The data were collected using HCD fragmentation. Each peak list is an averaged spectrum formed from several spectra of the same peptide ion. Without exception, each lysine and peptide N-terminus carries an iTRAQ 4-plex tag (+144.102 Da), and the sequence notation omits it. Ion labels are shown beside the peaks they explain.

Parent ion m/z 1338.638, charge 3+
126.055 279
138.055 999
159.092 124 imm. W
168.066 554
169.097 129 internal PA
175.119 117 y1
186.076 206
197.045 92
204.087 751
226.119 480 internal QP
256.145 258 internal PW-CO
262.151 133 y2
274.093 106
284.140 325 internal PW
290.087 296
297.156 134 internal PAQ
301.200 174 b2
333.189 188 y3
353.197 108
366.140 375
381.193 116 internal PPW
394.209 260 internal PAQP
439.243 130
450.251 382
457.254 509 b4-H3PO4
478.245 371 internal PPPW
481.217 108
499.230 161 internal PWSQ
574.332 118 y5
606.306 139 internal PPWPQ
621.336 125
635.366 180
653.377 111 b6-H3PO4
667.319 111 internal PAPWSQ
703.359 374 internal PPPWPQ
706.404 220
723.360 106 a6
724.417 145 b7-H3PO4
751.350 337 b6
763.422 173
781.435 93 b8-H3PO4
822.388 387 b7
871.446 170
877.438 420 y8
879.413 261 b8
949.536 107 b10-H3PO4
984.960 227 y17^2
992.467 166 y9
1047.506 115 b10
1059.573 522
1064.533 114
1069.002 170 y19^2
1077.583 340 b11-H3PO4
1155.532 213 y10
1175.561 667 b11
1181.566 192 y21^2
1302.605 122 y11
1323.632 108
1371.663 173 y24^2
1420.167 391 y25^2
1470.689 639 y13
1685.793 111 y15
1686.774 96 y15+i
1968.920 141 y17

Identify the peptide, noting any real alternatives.
GVSS[Phospho]PVAGPAQPPPWPQPAPWSQPAFYDSSEQIASR (very likely); GVS[Phospho]SPVAGPAQPPPWPQPAPWSQPAFYDSSEQIASR (long shot)
Localization is not certain.

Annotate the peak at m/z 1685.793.
The ion y15 accounts for m/z 1685.793: the last 15 residues (SQPAFYDSSEQIASR), charge 1+.

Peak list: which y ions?
y1, y2, y3, y5, y8, y9, y10, y11, y13, y15, y17, y19, y21, y24 and y25.

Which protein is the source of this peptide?
Synaptopodin-2 (Synpo2, Q91YE8), residues 627 to 662.

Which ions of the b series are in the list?
b2, b6, b7, b8, b10 and b11.